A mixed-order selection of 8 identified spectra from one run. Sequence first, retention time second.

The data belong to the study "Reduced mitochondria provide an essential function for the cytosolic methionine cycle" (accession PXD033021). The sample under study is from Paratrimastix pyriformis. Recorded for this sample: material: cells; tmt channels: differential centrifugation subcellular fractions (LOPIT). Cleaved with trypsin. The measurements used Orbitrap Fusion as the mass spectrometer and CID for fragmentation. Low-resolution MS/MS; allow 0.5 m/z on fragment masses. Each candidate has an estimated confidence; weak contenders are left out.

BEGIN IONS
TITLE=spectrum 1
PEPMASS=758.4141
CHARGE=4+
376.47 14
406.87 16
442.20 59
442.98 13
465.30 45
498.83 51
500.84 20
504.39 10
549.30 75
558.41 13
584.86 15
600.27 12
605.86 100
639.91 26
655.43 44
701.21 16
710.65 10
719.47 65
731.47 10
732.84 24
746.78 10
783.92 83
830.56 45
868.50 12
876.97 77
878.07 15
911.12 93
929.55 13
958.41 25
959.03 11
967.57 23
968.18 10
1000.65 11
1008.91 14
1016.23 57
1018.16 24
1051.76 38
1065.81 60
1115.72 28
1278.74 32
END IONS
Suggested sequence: (tmt)-SLGLTEVADYWEQVITINQHQK(tmt)
How sure: confident
Ions assigned: y1 (376.47); y2 (504.39); y6^2 (498.83); y8^2 (605.86); y9^2 (655.43); y10^2 (719.47); y11^2 (783.92); y12^2 (876.97); y14^2 (1016.23); y15^2 (1051.76); b4 (600.27); b6 (830.56); b7 (929.55); b8 (1000.65); b8^2 (500.84); b9 (1115.72); b9^2 (558.41); b10 (1278.74); b11^2 (732.84); b14^2 (911.12); b15^2 (967.57); b16^2 (1018.16); b17-H2O^2 (1065.81); y13^2 or b15-H2O^2 (958.41)
RT: 159.0 min

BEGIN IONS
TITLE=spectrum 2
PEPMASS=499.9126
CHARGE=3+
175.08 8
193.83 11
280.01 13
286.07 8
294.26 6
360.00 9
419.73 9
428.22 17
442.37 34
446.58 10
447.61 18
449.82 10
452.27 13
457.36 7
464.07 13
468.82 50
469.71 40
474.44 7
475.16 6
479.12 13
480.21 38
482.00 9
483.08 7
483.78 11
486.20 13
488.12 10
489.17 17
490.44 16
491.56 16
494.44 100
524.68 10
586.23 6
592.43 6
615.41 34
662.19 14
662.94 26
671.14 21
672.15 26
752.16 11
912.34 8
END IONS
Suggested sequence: (tmt)-RAEC(cam)HYYNR
How sure: confident
Ions assigned: y1 (175.08); y3 (452.27); y4 (615.41); y6 (912.34); b1^2 (193.83); b2 (457.36); b3 (586.23); b5^2 (442.37); b8^2 (662.19)
RT: 27.4 min

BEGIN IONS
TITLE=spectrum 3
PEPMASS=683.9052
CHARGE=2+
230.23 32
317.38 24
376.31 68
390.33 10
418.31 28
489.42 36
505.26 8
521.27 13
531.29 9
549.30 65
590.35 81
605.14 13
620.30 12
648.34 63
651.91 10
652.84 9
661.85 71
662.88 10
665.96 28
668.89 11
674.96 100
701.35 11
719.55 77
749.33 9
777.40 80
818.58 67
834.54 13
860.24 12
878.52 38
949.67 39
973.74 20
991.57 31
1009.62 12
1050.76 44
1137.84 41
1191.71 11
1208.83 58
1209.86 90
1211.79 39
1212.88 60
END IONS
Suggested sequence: (tmt)-STMVETLK(tmt)
How sure: confident
Ions assigned: y1 (376.31); y2 (489.42); y3 (590.35); y4 (719.55); y5 (818.58); y6 (949.67); y7 (1050.76); b1 (317.38); b2 (418.31); b3 (549.30); b4 (648.34); b5 (777.40); b6 (878.52); b7 (991.57); b3-H2O (531.29); a2 (390.33); a3 (521.27); precursor-H2O^2 (674.96)
RT: 83.4 min

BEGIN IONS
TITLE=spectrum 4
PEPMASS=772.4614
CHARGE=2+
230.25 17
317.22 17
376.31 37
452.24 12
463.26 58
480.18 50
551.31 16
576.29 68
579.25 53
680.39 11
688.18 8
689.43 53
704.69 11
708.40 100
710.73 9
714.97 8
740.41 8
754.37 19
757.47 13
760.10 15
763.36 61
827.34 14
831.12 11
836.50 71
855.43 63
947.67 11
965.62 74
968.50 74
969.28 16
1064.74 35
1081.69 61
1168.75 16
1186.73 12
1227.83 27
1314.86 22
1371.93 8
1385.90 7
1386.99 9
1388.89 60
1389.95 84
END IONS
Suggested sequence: (tmt)-SYVEFLLSK(tmt)
How sure: confident
Ions assigned: y1 (376.31); y2 (463.26); y3 (576.29); y4 (689.43); y5 (836.50); y6 (965.62); y7 (1064.74); y8 (1227.83); b1 (317.22); b2 (480.18); b3 (579.25); b4 (708.40); b5 (855.43); b6 (968.50); b7 (1081.69); b8 (1168.75); y6-H2O (947.67); a2 (452.24); a3 (551.31); a4 (680.39); precursor-H2O^2 (763.36)
RT: 135.1 min

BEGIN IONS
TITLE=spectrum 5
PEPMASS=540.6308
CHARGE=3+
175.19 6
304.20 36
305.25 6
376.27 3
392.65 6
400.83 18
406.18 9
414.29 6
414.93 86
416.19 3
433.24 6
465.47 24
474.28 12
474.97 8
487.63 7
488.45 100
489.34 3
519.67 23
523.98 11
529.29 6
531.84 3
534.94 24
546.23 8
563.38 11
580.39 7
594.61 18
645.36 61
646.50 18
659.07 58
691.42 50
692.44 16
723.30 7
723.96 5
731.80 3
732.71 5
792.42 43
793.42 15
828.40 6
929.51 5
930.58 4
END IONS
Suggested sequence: (tmt)-GLYQHFVLEER
How sure: confident
Ions assigned: y1 (175.19); y2 (304.20); y3 (433.24); y4 (546.23); y5 (645.36); y6 (792.42); y7 (929.51); y7^2 (465.47); b3 (563.38); b4 (691.42); b5 (828.40); b5^2 (414.93); b6^2 (488.45); b8^2 (594.61); b9^2 (659.07); b10^2 (723.30); y3-NH3 (416.19); b5-NH3^2 or b5-H2O^2 (406.18); precursor-H2O^3 (534.94); y5+i (646.50); b4+i (692.44); y6+i (793.42); y7+i (930.58)
RT: 86.6 min

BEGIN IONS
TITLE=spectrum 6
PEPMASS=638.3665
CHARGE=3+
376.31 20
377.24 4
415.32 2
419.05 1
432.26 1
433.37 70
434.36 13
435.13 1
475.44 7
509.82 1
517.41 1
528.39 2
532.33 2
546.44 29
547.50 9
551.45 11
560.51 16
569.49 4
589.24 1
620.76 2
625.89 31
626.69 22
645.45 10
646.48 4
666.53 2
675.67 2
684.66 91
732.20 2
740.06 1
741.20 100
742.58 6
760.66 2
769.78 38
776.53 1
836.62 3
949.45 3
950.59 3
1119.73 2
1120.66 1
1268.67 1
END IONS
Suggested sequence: (tmt)-SSIFDGLSTMVIGK(tmt)
How sure: confident
Ions assigned: y1 (376.31); y2 (433.37); y3 (546.44); y4 (645.45); b6 (836.62); b7 (949.45); b7^2 (475.44); b9^2 (569.49); b10 (1268.67); b11^2 (684.66); b12^2 (741.20); b13^2 (769.78); y2-H2O (415.32); b9-H2O^2 (560.51); y1+i (377.24); y2+i (434.36); y3+i (547.50)
RT: 150.7 min

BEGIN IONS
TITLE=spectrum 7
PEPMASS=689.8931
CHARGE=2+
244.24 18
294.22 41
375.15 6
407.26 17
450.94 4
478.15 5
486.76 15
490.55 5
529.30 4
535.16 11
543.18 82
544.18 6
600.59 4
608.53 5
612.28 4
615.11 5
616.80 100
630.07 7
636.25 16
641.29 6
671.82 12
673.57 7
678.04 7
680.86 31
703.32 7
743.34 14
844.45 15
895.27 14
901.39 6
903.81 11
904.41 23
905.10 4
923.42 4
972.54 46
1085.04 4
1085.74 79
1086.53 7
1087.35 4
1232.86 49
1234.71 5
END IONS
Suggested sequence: (tmt)-GLETLTGALFQ
How sure: confident
Ions assigned: y2 (294.22); y3 (407.26); y4 (478.15); y5 (535.16); y6 (636.25); b3 (529.30); b5 (743.34); b6 (844.45); b7 (901.39); b8 (972.54); b9 (1085.74); b10 (1232.86); b4-H2O (612.28); precursor-H2O^2 (680.86)
RT: 160.1 min

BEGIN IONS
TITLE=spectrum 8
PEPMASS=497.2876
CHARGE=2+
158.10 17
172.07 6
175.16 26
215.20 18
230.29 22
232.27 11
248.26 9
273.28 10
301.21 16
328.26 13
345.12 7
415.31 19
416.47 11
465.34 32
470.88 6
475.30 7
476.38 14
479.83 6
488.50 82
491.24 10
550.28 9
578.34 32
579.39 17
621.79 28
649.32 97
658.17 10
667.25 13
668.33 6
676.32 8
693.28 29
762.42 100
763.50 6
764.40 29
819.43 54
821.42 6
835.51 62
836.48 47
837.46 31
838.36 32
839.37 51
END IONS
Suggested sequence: (tmt)-ANYAIGR
How sure: confident
Ions assigned: y1 (175.16); y2 (232.27); y3 (345.12); y5 (579.39); y6 (693.28); b1 (301.21); b2 (415.31); b3 (578.34); b4 (649.32); b5 (762.42); b6 (819.43); y1-NH3 (158.10); y2-NH3 (215.20); y3-NH3 (328.26); y6-NH3 (676.32); a1 (273.28); a3 (550.28); precursor-H2O^2 (488.50); b5+i (763.50)
RT: 52.6 min